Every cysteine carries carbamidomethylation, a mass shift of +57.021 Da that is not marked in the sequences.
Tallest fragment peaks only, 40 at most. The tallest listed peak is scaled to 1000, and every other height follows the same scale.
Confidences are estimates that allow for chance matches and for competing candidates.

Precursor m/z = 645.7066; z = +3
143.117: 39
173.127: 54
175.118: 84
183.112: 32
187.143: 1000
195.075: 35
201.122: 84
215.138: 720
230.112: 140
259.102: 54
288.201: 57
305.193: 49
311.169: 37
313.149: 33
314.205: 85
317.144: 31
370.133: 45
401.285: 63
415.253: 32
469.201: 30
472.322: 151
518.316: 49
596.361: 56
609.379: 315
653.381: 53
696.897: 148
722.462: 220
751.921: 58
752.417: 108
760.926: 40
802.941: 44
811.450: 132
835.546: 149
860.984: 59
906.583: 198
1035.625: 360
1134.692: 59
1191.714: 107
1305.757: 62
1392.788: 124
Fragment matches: {"173.13": "int(VT-CO)", "175.12": "y1", "183.11": "int(VT-H2O)", "187.14": "a2", "201.12": "int(VT)", "215.14": "b2", "230.11": "int(TQ)", "259.10": "int(SNG)", "288.20": "y2", "305.19": "y5 2+", "314.21": "b3", "317.14": "int(TQS)", "401.29": "y3", "415.25": "b4", "472.32": "y4", "518.32": "y9 2+", "596.36": "y11 2+", "609.38": "y5", "653.38": "y12 2+", "696.90": "y13 2+", "722.46": "y6", "751.92": "y14-H2O 2+", "752.42": "y14-NH3 2+", "760.93": "y14 2+", "802.94": "y15-NH3 2+", "811.45": "y15 2+", "835.55": "y7", "860.98": "y16 2+", "906.58": "y8", "1035.63": "y9", "1134.69": "y10", "1191.71": "y11", "1305.76": "y12", "1392.79": "y13"}
Interpretation: TLVTQSNGVEALIHAILR
Estimated probability: 0.99
Elemental formula: C85H147N25O26
Monoisotopic mass: 1934.0949 Da
Precursor error: +1.6 ppm
Bond coverage: 16 of 17
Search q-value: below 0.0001
Taxon: Sparus aurata

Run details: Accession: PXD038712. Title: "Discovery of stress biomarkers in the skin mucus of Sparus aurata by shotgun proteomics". The biological material was derived from Sparus aurata. Sample conditions: material: skin mucus; treatment: hypoxia. Digested with trypsin. Note that the instrument was Q Exactive.